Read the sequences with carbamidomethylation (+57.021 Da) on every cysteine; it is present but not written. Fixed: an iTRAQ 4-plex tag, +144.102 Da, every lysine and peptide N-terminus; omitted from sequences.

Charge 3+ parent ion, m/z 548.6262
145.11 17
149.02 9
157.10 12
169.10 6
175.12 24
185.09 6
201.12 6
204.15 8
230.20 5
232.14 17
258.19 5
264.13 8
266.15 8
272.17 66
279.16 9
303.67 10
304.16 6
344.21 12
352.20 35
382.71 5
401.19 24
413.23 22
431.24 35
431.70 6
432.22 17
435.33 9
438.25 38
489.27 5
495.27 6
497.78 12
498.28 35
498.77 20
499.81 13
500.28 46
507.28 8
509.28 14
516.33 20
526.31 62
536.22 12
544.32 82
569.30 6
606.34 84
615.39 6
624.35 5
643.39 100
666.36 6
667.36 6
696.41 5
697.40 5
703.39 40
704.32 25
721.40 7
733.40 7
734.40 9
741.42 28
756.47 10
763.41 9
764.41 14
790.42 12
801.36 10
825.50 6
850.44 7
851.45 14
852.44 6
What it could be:
  AQSLVISPPAPS[Phospho]PR - 0.99
Modifications: phosphorylation on S12; Molecular formula: C67[13C]3H119N19[15N]O23P; Calculated mass: 1642.8566 Da; Matched intensity: 68%; Protein: Proliferation marker protein Ki-67 (MKI67, P46013); Observed mass: 1642.857 Da; Order taken from the database: A1-Q2, P9-A10, P11-S12
Ions assigned: 145.11 -> cleaved tag, 157.10 -> internal SP-CO, 169.10 -> internal PA, 175.12 -> y1, 185.09 -> internal SP, 201.12 -> internal SL, 266.15 -> internal PPA, 272.17 -> y2, 303.67 -> y6-H3PO4 2+, 344.21 -> b2, 352.20 -> y7-H3PO4 2+, 401.19 -> y7 2+, 413.23 -> b3-H2O, 431.24 -> b3, 438.25 -> y4-H3PO4, 509.28 -> y5-H3PO4, 516.33 -> a4, 526.31 -> b4-H2O, 536.22 -> y4, 544.32 -> b4, 606.34 -> y6-H3PO4, 615.39 -> a5, 643.39 -> b5, 703.39 -> y7-H3PO4, 704.32 -> y6, 756.47 -> b6, 790.42 -> y8-H3PO4, 801.36 -> y7, 825.50 -> b7-H2O

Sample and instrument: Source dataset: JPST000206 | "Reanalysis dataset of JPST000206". Species of origin: Homo sapiens. Conditions of this sample: strain: HCT116; material: cells; extract: IMAC phosphopeptide enrichment; itraq mix: metastatic clone (116, 117) and non-metastatic parent clone (114, 115). Proteins were digested with trypsin. Instrument for these spectra: LTQ Orbitrap Velos.